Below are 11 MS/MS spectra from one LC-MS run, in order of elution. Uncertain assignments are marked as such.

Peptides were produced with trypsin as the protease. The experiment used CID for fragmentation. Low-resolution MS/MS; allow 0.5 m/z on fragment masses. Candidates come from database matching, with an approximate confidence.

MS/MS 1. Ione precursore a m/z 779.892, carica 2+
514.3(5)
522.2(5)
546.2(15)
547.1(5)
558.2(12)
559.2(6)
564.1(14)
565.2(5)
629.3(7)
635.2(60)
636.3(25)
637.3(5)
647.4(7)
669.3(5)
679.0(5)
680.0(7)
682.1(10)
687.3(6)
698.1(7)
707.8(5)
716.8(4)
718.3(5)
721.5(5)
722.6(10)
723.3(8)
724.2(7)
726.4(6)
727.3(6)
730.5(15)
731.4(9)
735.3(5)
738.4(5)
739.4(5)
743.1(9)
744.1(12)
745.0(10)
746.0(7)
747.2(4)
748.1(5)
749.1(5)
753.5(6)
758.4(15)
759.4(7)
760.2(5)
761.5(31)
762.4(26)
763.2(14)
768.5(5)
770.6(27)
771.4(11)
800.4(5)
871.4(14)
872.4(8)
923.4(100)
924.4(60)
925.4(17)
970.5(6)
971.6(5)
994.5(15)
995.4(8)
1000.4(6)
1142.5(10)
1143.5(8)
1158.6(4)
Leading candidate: ISGSAGDVLEDNPVGK selected as M+1 - 90%
Theoretical neutral mass: 1556.7682 Da; Backbone bonds with an ion: 7 of 15
Peak assignments:
514.3(5) "y5"
522.2(5) "?"
546.2(15) "?"
547.1(5) "?"
558.2(12) "?"
559.2(6) "?"
564.1(14) "?"
565.2(5) "?"
629.3(7) "y6"
635.2(60) "?"
636.3(25) "?"
637.3(5) "?"
647.4(7) "?"
669.3(5) "b8-H2O"
679.0(5) "?"
680.0(7) "?"
682.1(10) "?"
687.3(6) "b8"
698.1(7) "?"
707.8(5) "?"
716.8(4) "?"
718.3(5) "?"
721.5(5) "?"
722.6(10) "?"
723.3(8) "?"
724.2(7) "?"
726.4(6) "?"
727.3(6) "?"
730.5(15) "?"
731.4(9) "?"
735.3(5) "?"
738.4(5) "?"
739.4(5) "?"
743.1(9) "?"
744.1(12) "?"
745.0(10) "?"
746.0(7) "?"
747.2(4) "?"
748.1(5) "?"
749.1(5) "?"
753.5(6) "?"
758.4(15) "y7"
759.4(7) "y7 isotope"
760.2(5) "?"
761.5(31) "?"
762.4(26) "?"
763.2(14) "?"
768.5(5) "?"
770.6(27) "p-H2O++"
771.4(11) "?"
800.4(5) "b9"
871.4(14) "y8"
872.4(8) "y8 isotope"
923.4(100) "?"
924.4(60) "?"
925.4(17) "?"
970.5(6) "y9"
971.6(5) "?"
994.5(15) "?"
995.4(8) "?"
1000.4(6) "?"
1142.5(10) "y11"
1143.5(8) "y11 isotope"
1158.6(4) "b12"

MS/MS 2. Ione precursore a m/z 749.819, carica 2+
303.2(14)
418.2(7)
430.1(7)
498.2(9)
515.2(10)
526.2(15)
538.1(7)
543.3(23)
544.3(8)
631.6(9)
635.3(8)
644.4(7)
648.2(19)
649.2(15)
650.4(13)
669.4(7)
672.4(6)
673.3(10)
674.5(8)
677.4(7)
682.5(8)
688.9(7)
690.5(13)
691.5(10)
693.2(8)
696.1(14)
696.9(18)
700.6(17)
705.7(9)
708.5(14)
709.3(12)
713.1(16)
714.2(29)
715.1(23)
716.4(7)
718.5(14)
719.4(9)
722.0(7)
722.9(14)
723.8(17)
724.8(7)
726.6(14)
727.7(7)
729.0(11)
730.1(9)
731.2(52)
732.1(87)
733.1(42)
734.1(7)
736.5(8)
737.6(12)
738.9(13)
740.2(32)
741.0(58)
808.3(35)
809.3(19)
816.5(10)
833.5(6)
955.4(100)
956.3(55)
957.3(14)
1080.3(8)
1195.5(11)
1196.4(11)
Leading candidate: LSDNIFC[+57.0215]DDDQR selected as M+1 - 99%
Theoretical neutral mass: 1496.6202 Da; Backbone bonds with an ion: 6 of 11
Peak assignments:
303.2(14) "y2"
418.2(7) "y3"
430.1(7) "b4"
498.2(9) "?"
515.2(10) "y4-H2O or a5"
526.2(15) "?"
538.1(7) "?"
543.3(23) "b5"
544.3(8) "b5 isotope"
631.6(9) "?"
635.3(8) "?"
644.4(7) "?"
648.2(19) "y5"
649.2(15) "?"
650.4(13) "?"
669.4(7) "?"
672.4(6) "b6-H2O"
673.3(10) "b6-NH3"
674.5(8) "?"
677.4(7) "?"
682.5(8) "?"
688.9(7) "?"
690.5(13) "?"
691.5(10) "?"
693.2(8) "?"
696.1(14) "?"
696.9(18) "?"
700.6(17) "?"
705.7(9) "?"
708.5(14) "?"
709.3(12) "?"
713.1(16) "?"
714.2(29) "?"
715.1(23) "?"
716.4(7) "?"
718.5(14) "?"
719.4(9) "?"
722.0(7) "?"
722.9(14) "?"
723.8(17) "?"
724.8(7) "?"
726.6(14) "?"
727.7(7) "?"
729.0(11) "?"
730.1(9) "?"
731.2(52) "?"
732.1(87) "?"
733.1(42) "?"
734.1(7) "?"
736.5(8) "?"
737.6(12) "?"
738.9(13) "?"
740.2(32) "p-H2O++"
741.0(58) "?"
808.3(35) "y6"
809.3(19) "y6 isotope"
816.5(10) "?"
833.5(6) "b7-NH3"
955.4(100) "y7"
956.3(55) "y7 isotope"
957.3(14) "?"
1080.3(8) "b9"
1195.5(11) "b10"
1196.4(11) "?"

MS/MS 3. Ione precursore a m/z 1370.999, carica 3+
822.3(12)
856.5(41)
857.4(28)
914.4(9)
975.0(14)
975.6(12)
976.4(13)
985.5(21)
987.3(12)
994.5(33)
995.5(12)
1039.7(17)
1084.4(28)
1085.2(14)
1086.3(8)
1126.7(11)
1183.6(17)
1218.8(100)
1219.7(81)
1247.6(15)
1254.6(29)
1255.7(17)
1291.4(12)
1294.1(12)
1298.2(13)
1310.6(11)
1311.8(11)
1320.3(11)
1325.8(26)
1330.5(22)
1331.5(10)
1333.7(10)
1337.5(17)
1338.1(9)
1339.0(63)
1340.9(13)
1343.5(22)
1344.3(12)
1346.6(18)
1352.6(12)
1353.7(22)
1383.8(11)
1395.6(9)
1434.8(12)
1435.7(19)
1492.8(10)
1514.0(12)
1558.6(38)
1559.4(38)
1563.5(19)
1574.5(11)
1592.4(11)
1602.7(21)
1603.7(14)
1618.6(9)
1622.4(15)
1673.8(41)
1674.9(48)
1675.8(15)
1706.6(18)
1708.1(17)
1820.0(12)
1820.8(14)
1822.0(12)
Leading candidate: WASQPQPAQPSQQPAAPSSSEPEPLEAEVVEPVEAGQQK selected as M+2 - 85%
Theoretical neutral mass: 4107.9661 Da; Backbone bonds with an ion: 13 of 38
Peak assignments:
822.3(12) "?"
856.5(41) "y8"
857.4(28) "y8 isotope"
914.4(9) "?"
975.0(14) "y18++"
975.6(12) "?"
976.4(13) "b9-H2O"
985.5(21) "y9"
987.3(12) "?"
994.5(33) "b9"
995.5(12) "b9 isotope"
1039.7(17) "y19++"
1084.4(28) "?"
1085.2(14) "?"
1086.3(8) "?"
1126.7(11) "y21++"
1183.6(17) "y11"
1218.8(100) "y23++"
1219.7(81) "?"
1247.6(15) "?"
1254.6(29) "?"
1255.7(17) "?"
1291.4(12) "?"
1294.1(12) "?"
1298.2(13) "?"
1310.6(11) "?"
1311.8(11) "?"
1320.3(11) "?"
1325.8(26) "?"
1330.5(22) "?"
1331.5(10) "?"
1333.7(10) "?"
1337.5(17) "?"
1338.1(9) "y26++"
1339.0(63) "?"
1340.9(13) "?"
1343.5(22) "?"
1344.3(12) "?"
1346.6(18) "?"
1352.6(12) "?"
1353.7(22) "?"
1383.8(11) "y13"
1395.6(9) "?"
1434.8(12) "b13"
1435.7(19) "?"
1492.8(10) "?"
1514.0(12) "?"
1558.6(38) "y30++"
1559.4(38) "?"
1563.5(19) "?"
1574.5(11) "?"
1592.4(11) "?"
1602.7(21) "b15"
1603.7(14) "b15 isotope"
1618.6(9) "?"
1622.4(15) "y31++"
1673.8(41) "b16"
1674.9(48) "b16 isotope"
1675.8(15) "?"
1706.6(18) "y33++"
1708.1(17) "?"
1820.0(12) "?"
1820.8(14) "?"
1822.0(12) "?"

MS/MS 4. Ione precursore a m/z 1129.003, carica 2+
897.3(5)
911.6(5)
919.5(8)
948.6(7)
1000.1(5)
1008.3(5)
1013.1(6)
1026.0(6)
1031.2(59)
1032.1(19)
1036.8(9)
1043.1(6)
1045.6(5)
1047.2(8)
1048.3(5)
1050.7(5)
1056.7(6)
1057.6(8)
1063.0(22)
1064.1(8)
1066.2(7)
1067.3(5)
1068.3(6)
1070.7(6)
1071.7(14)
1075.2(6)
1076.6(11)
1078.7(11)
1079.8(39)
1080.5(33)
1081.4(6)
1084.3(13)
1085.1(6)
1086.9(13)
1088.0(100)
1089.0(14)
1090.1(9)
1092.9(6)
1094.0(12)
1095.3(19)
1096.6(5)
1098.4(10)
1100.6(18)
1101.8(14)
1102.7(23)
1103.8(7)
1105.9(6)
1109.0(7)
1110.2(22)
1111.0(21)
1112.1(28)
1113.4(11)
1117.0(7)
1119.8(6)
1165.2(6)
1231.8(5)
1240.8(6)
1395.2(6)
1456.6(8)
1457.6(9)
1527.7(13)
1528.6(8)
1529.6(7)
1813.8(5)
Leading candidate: SQLDDAVASEC[+57.0215]PFC[+57.0215]GDLMIK selected as M+1 - 65%
Peak assignments:
897.3(5) "?"
911.6(5) "?"
919.5(8) "?"
948.6(7) "?"
1000.1(5) "?"
1008.3(5) "?"
1013.1(6) "?"
1026.0(6) "?"
1031.2(59) "?"
1032.1(19) "?"
1036.8(9) "?"
1043.1(6) "?"
1045.6(5) "?"
1047.2(8) "?"
1048.3(5) "?"
1050.7(5) "?"
1056.7(6) "?"
1057.6(8) "?"
1063.0(22) "?"
1064.1(8) "?"
1066.2(7) "?"
1067.3(5) "?"
1068.3(6) "?"
1070.7(6) "?"
1071.7(14) "?"
1075.2(6) "?"
1076.6(11) "?"
1078.7(11) "?"
1079.8(39) "?"
1080.5(33) "y9"
1081.4(6) "y9 isotope"
1084.3(13) "?"
1085.1(6) "?"
1086.9(13) "?"
1088.0(100) "?"
1089.0(14) "?"
1090.1(9) "?"
1092.9(6) "?"
1094.0(12) "?"
1095.3(19) "?"
1096.6(5) "?"
1098.4(10) "?"
1100.6(18) "?"
1101.8(14) "?"
1102.7(23) "?"
1103.8(7) "?"
1105.9(6) "?"
1109.0(7) "?"
1110.2(22) "?"
1111.0(21) "?"
1112.1(28) "?"
1113.4(11) "?"
1117.0(7) "?"
1119.8(6) "?"
1165.2(6) "?"
1231.8(5) "?"
1240.8(6) "?"
1395.2(6) "?"
1456.6(8) "y12"
1457.6(9) "?"
1527.7(13) "y13"
1528.6(8) "y13 isotope"
1529.6(7) "?"
1813.8(5) "?"

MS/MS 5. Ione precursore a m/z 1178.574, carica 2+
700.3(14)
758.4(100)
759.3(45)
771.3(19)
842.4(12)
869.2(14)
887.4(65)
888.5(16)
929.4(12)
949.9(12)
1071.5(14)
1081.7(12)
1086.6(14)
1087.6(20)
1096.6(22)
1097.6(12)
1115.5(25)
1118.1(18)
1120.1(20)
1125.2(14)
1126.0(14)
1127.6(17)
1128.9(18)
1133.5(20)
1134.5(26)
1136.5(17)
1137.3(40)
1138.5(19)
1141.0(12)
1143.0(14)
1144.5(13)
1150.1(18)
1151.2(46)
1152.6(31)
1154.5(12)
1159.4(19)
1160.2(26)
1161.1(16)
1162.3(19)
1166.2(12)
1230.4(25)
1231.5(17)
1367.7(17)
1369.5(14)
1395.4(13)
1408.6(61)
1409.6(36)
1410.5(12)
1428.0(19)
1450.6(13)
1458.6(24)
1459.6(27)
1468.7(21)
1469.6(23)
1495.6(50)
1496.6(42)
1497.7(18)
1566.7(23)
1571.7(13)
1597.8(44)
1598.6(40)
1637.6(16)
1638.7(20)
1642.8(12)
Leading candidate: VYSSYLALDLDEVEPC[+57.0215]ISGPK selected as M+1 - 90%
Theoretical neutral mass: 2354.1352 Da; Backbone bonds with an ion: 8 of 20
Peak assignments:
700.3(14) "?"
758.4(100) "y7"
759.3(45) "y7 isotope"
771.3(19) "?"
842.4(12) "?"
869.2(14) "?"
887.4(65) "y8"
888.5(16) "y8 isotope"
929.4(12) "?"
949.9(12) "?"
1071.5(14) "?"
1081.7(12) "?"
1086.6(14) "?"
1087.6(20) "?"
1096.6(22) "?"
1097.6(12) "?"
1115.5(25) "y10"
1118.1(18) "?"
1120.1(20) "?"
1125.2(14) "?"
1126.0(14) "?"
1127.6(17) "?"
1128.9(18) "?"
1133.5(20) "?"
1134.5(26) "?"
1136.5(17) "?"
1137.3(40) "?"
1138.5(19) "?"
1141.0(12) "?"
1143.0(14) "?"
1144.5(13) "?"
1150.1(18) "?"
1151.2(46) "?"
1152.6(31) "?"
1154.5(12) "?"
1159.4(19) "?"
1160.2(26) "?"
1161.1(16) "?"
1162.3(19) "?"
1166.2(12) "?"
1230.4(25) "y11"
1231.5(17) "y11 isotope"
1367.7(17) "?"
1369.5(14) "b12"
1395.4(13) "?"
1408.6(61) "?"
1409.6(36) "?"
1410.5(12) "?"
1428.0(19) "?"
1450.6(13) "?"
1458.6(24) "y13"
1459.6(27) "?"
1468.7(21) "b13"
1469.6(23) "b13 isotope"
1495.6(50) "?"
1496.6(42) "?"
1497.7(18) "?"
1566.7(23) "?"
1571.7(13) "y14"
1597.8(44) "b14"
1598.6(40) "b14 isotope"
1637.6(16) "?"
1638.7(20) "?"
1642.8(12) "y15"

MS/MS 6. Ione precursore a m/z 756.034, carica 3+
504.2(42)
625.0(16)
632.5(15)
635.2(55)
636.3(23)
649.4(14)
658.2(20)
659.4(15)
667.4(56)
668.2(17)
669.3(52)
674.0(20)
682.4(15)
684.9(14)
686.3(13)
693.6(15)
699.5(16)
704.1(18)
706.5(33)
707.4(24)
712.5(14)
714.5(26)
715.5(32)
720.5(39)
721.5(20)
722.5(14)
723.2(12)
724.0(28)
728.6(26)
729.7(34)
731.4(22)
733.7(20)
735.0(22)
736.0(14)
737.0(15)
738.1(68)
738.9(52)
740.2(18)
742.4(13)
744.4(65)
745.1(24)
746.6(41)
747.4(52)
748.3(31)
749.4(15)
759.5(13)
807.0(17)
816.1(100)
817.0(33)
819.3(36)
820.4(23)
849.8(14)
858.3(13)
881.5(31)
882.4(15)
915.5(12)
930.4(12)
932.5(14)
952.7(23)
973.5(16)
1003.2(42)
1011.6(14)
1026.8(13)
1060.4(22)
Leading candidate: FLTPNEDGVSMAALALMNQDK selected as M+1 - 99%
Theoretical neutral mass: 2264.0817 Da; Backbone bonds with an ion: 7 of 20
Peak assignments:
504.2(42) "y4"
625.0(16) "?"
632.5(15) "?"
635.2(55) "y5"
636.3(23) "y5 isotope"
649.4(14) "?"
658.2(20) "?"
659.4(15) "?"
667.4(56) "b13++"
668.2(17) "?"
669.3(52) "?"
674.0(20) "?"
682.4(15) "?"
684.9(14) "?"
686.3(13) "?"
693.6(15) "?"
699.5(16) "?"
704.1(18) "?"
706.5(33) "?"
707.4(24) "?"
712.5(14) "?"
714.5(26) "?"
715.5(32) "?"
720.5(39) "?"
721.5(20) "?"
722.5(14) "?"
723.2(12) "?"
724.0(28) "b14++"
728.6(26) "?"
729.7(34) "?"
731.4(22) "?"
733.7(20) "?"
735.0(22) "?"
736.0(14) "?"
737.0(15) "?"
738.1(68) "?"
738.9(52) "?"
740.2(18) "?"
742.4(13) "?"
744.4(65) "?"
745.1(24) "?"
746.6(41) "?"
747.4(52) "?"
748.3(31) "y6"
749.4(15) "y6 isotope"
759.5(13) "b15++"
807.0(17) "?"
816.1(100) "b16++"
817.0(33) "?"
819.3(36) "y7"
820.4(23) "y7 isotope"
849.8(14) "?"
858.3(13) "?"
881.5(31) "b17++"
882.4(15) "?"
915.5(12) "?"
930.4(12) "?"
932.5(14) "y8"
952.7(23) "y18++"
973.5(16) "?"
1003.2(42) "y19++"
1011.6(14) "?"
1026.8(13) "?"
1060.4(22) "?"

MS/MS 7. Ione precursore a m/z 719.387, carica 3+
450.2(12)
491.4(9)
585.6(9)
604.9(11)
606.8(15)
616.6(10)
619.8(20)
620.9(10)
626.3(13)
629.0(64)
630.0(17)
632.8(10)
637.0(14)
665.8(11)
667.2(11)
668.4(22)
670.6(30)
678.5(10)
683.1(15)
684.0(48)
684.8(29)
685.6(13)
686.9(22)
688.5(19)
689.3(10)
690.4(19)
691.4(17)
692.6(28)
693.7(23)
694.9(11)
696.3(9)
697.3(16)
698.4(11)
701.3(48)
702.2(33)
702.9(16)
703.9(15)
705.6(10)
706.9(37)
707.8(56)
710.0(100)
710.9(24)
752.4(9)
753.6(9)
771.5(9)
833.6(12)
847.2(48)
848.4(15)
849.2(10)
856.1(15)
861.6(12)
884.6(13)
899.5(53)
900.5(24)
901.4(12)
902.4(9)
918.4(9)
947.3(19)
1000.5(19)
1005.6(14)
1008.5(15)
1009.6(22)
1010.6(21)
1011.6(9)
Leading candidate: FPSLPPLFQQTPNAVEELK selected as M+1 - 35%
Peak assignments:
450.2(12) "?"
491.4(9) "?"
585.6(9) "?"
604.9(11) "?"
606.8(15) "?"
616.6(10) "?"
619.8(20) "?"
620.9(10) "?"
626.3(13) "?"
629.0(64) "y11++ or b11++"
630.0(17) "?"
632.8(10) "?"
637.0(14) "?"
665.8(11) "?"
667.2(11) "?"
668.4(22) "?"
670.6(30) "?"
678.5(10) "?"
683.1(15) "?"
684.0(48) "?"
684.8(29) "?"
685.6(13) "?"
686.9(22) "?"
688.5(19) "y6"
689.3(10) "?"
690.4(19) "?"
691.4(17) "?"
692.6(28) "?"
693.7(23) "?"
694.9(11) "?"
696.3(9) "?"
697.3(16) "?"
698.4(11) "?"
701.3(48) "?"
702.2(33) "?"
702.9(16) "?"
703.9(15) "?"
705.6(10) "?"
706.9(37) "?"
707.8(56) "?"
710.0(100) "?"
710.9(24) "?"
752.4(9) "b7"
753.6(9) "?"
771.5(9) "?"
833.6(12) "?"
847.2(48) "?"
848.4(15) "?"
849.2(10) "?"
856.1(15) "y15++"
861.6(12) "?"
884.6(13) "?"
899.5(53) "y8 or b8"
900.5(24) "?"
901.4(12) "?"
902.4(9) "?"
918.4(9) "?"
947.3(19) "?"
1000.5(19) "y9"
1005.6(14) "?"
1008.5(15) "?"
1009.6(22) "?"
1010.6(21) "?"
1011.6(9) "?"

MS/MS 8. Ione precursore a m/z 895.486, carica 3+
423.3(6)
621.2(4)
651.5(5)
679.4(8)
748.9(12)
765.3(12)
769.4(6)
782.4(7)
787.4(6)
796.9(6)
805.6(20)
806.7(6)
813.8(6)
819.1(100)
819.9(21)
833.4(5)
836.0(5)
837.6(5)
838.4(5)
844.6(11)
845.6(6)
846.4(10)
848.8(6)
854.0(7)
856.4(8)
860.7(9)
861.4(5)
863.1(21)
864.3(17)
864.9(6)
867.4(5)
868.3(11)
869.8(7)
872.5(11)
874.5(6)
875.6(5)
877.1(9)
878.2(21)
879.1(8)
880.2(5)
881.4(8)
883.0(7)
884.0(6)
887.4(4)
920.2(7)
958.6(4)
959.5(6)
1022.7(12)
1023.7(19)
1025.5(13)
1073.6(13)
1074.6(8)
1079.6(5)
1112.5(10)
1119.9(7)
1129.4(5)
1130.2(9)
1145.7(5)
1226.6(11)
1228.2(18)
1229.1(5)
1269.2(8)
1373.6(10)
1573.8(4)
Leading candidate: DLPVTIYESELHVIDGGPQLIFVK selected as M+2 - 75%; alternatively DLPVTIYESELHVIDGGPQ[+0.9840]LIFVK selected as M+1 - 10%
Peak assignments, taking the likeliest candidate:
423.3(6) "?"
621.2(4) "?"
651.5(5) "?"
679.4(8) "?"
748.9(12) "b13++"
765.3(12) "?"
769.4(6) "?"
782.4(7) "?"
787.4(6) "?"
796.9(6) "?"
805.6(20) "b14++"
806.7(6) "?"
813.8(6) "?"
819.1(100) "y22+++"
819.9(21) "?"
833.4(5) "?"
836.0(5) "?"
837.6(5) "?"
838.4(5) "?"
844.6(11) "y7"
845.6(6) "y7 isotope"
846.4(10) "?"
848.8(6) "?"
854.0(7) "b15-H2O++"
856.4(8) "?"
860.7(9) "?"
861.4(5) "?"
863.1(21) "b15++"
864.3(17) "?"
864.9(6) "?"
867.4(5) "?"
868.3(11) "?"
869.8(7) "?"
872.5(11) "?"
874.5(6) "?"
875.6(5) "?"
877.1(9) "?"
878.2(21) "?"
879.1(8) "?"
880.2(5) "?"
881.4(8) "?"
883.0(7) "?"
884.0(6) "?"
887.4(4) "?"
920.2(7) "b17++"
958.6(4) "y9"
959.5(6) "?"
1022.7(12) "y18++"
1023.7(19) "b19-H2O++"
1025.5(13) "?"
1073.6(13) "y10"
1074.6(8) "y10 isotope"
1079.6(5) "?"
1112.5(10) "?"
1119.9(7) "?"
1129.4(5) "?"
1130.2(9) "?"
1145.7(5) "b21++"
1226.6(11) "?"
1228.2(18) "?"
1229.1(5) "?"
1269.2(8) "?"
1373.6(10) "?"
1573.8(4) "?"

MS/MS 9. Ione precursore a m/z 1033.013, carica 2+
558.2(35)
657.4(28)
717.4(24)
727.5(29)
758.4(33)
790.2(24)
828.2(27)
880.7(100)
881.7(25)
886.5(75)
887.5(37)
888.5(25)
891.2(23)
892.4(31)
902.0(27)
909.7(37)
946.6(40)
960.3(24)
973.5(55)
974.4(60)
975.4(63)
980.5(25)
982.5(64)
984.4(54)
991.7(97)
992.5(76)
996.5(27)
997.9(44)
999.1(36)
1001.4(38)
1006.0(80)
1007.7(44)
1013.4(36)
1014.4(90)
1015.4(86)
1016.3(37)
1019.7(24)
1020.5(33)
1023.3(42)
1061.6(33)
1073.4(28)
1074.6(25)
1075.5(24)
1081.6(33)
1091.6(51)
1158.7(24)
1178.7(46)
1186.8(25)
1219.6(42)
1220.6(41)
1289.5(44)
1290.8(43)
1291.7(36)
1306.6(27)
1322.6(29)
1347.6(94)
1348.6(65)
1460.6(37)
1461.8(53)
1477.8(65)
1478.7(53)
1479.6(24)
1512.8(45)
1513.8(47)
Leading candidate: DFVNGAIGAFVSGATVYGYR selected as M+1 - 99%
Theoretical neutral mass: 2063.0112 Da; Backbone bonds with an ion: 10 of 19
Peak assignments:
558.2(35) "y4"
657.4(28) "y5"
717.4(24) "b7"
727.5(29) "?"
758.4(33) "y6"
790.2(24) "?"
828.2(27) "?"
880.7(100) "?"
881.7(25) "?"
886.5(75) "y8"
887.5(37) "y8 isotope"
888.5(25) "?"
891.2(23) "?"
892.4(31) "?"
902.0(27) "y18++"
909.7(37) "?"
946.6(40) "?"
960.3(24) "?"
973.5(55) "y9"
974.4(60) "?"
975.4(63) "?"
980.5(25) "?"
982.5(64) "?"
984.4(54) "?"
991.7(97) "?"
992.5(76) "?"
996.5(27) "?"
997.9(44) "?"
999.1(36) "?"
1001.4(38) "?"
1006.0(80) "?"
1007.7(44) "?"
1013.4(36) "?"
1014.4(90) "?"
1015.4(86) "?"
1016.3(37) "?"
1019.7(24) "?"
1020.5(33) "?"
1023.3(42) "p-H2O++"
1061.6(33) "?"
1073.4(28) "?"
1074.6(25) "?"
1075.5(24) "?"
1081.6(33) "?"
1091.6(51) "b11"
1158.7(24) "?"
1178.7(46) "b12"
1186.8(25) "?"
1219.6(42) "y11"
1220.6(41) "?"
1289.5(44) "?"
1290.8(43) "y12"
1291.7(36) "y12 isotope"
1306.6(27) "b14"
1322.6(29) "?"
1347.6(94) "y13"
1348.6(65) "y13 isotope"
1460.6(37) "y14"
1461.8(53) "?"
1477.8(65) "?"
1478.7(53) "?"
1479.6(24) "?"
1512.8(45) "?"
1513.8(47) "?"

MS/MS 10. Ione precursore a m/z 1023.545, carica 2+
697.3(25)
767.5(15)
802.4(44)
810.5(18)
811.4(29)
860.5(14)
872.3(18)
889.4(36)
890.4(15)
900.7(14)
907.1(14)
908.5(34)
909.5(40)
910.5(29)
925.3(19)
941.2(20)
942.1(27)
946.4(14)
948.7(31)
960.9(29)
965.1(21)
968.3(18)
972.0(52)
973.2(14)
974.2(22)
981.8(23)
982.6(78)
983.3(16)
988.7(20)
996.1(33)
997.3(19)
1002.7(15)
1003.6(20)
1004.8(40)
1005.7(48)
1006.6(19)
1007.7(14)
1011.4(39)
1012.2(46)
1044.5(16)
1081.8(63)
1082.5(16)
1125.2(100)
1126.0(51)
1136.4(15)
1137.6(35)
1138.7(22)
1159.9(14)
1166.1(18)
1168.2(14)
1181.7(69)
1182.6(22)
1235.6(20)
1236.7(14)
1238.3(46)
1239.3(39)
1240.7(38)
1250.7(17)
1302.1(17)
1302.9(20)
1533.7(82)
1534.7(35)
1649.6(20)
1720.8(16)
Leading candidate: LIVADPDAILDVLTYEER selected as M+1 - 90%
Theoretical neutral mass: 2044.0728 Da; Backbone bonds with an ion: 7 of 17
Peak assignments:
697.3(25) "y5"
767.5(15) "y13++ or a8"
802.4(44) "?"
810.5(18) "y6"
811.4(29) "?"
860.5(14) "y15++"
872.3(18) "?"
889.4(36) "?"
890.4(15) "?"
900.7(14) "?"
907.1(14) "?"
908.5(34) "b9"
909.5(40) "y7"
910.5(29) "y7 isotope"
925.3(19) "?"
941.2(20) "?"
942.1(27) "?"
946.4(14) "?"
948.7(31) "?"
960.9(29) "?"
965.1(21) "?"
968.3(18) "?"
972.0(52) "?"
973.2(14) "?"
974.2(22) "?"
981.8(23) "?"
982.6(78) "?"
983.3(16) "?"
988.7(20) "?"
996.1(33) "?"
997.3(19) "?"
1002.7(15) "?"
1003.6(20) "b10-H2O"
1004.8(40) "?"
1005.7(48) "?"
1006.6(19) "?"
1007.7(14) "?"
1011.4(39) "?"
1012.2(46) "?"
1044.5(16) "?"
1081.8(63) "?"
1082.5(16) "?"
1125.2(100) "?"
1126.0(51) "?"
1136.4(15) "?"
1137.6(35) "y9"
1138.7(22) "y9 isotope"
1159.9(14) "?"
1166.1(18) "?"
1168.2(14) "?"
1181.7(69) "?"
1182.6(22) "?"
1235.6(20) "b12"
1236.7(14) "b12 isotope"
1238.3(46) "?"
1239.3(39) "?"
1240.7(38) "?"
1250.7(17) "y10"
1302.1(17) "?"
1302.9(20) "?"
1533.7(82) "y13"
1534.7(35) "y13 isotope"
1649.6(20) "?"
1720.8(16) "?"

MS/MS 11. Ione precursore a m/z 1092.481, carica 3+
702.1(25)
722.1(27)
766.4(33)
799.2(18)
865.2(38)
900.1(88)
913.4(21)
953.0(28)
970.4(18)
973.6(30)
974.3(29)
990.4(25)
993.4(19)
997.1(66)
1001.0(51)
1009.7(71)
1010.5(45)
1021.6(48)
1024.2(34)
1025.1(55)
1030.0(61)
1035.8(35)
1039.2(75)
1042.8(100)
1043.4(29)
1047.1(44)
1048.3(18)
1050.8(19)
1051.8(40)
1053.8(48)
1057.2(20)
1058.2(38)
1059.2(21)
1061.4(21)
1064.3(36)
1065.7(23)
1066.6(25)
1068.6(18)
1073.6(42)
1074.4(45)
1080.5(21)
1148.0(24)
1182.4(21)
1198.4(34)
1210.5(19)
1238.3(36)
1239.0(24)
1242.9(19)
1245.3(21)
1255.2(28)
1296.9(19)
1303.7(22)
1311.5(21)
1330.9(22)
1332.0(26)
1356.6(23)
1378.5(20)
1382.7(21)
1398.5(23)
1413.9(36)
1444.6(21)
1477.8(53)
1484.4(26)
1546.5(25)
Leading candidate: LASGGGPDGSPDSGGDFAGDNPFGDIFTDIFDR selected as M+2 - 90%
Theoretical neutral mass: 3272.4170 Da; Backbone bonds with an ion: 6 of 32
Peak assignments:
702.1(25) "?"
722.1(27) "y12++"
766.4(33) "y6"
799.2(18) "b10"
865.2(38) "?"
900.1(88) "?"
913.4(21) "y7"
953.0(28) "?"
970.4(18) "?"
973.6(30) "?"
974.3(29) "?"
990.4(25) "?"
993.4(19) "b12-H2O"
997.1(66) "?"
1001.0(51) "?"
1009.7(71) "?"
1010.5(45) "?"
1021.6(48) "?"
1024.2(34) "?"
1025.1(55) "?"
1030.0(61) "?"
1035.8(35) "?"
1039.2(75) "?"
1042.8(100) "?"
1043.4(29) "?"
1047.1(44) "?"
1048.3(18) "?"
1050.8(19) "?"
1051.8(40) "?"
1053.8(48) "?"
1057.2(20) "?"
1058.2(38) "b24-H2O++"
1059.2(21) "?"
1061.4(21) "?"
1064.3(36) "?"
1065.7(23) "?"
1066.6(25) "?"
1068.6(18) "?"
1073.6(42) "?"
1074.4(45) "?"
1080.5(21) "b13-H2O"
1148.0(24) "?"
1182.4(21) "?"
1198.4(34) "y10"
1210.5(19) "?"
1238.3(36) "y23++"
1239.0(24) "?"
1242.9(19) "?"
1245.3(21) "?"
1255.2(28) "?"
1296.9(19) "?"
1303.7(22) "?"
1311.5(21) "?"
1330.9(22) "?"
1332.0(26) "?"
1356.6(23) "?"
1378.5(20) "?"
1382.7(21) "?"
1398.5(23) "?"
1413.9(36) "?"
1444.6(21) "y28++"
1477.8(53) "?"
1484.4(26) "?"
1546.5(25) "?"